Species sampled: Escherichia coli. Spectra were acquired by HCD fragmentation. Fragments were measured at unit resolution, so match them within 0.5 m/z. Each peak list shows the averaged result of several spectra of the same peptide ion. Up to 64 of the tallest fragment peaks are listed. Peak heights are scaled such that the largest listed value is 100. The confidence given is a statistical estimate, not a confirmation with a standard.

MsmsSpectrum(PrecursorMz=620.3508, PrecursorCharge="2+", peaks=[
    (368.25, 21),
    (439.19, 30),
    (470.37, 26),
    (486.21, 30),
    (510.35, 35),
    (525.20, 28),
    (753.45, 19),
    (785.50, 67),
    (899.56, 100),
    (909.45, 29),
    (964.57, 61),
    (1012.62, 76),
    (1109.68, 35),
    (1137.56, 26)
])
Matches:
1. LDLNALNELPK (60%)
Fragment assignments: y4 at 486.21, b4-NH3 at 439.19, b5-NH3 at 510.35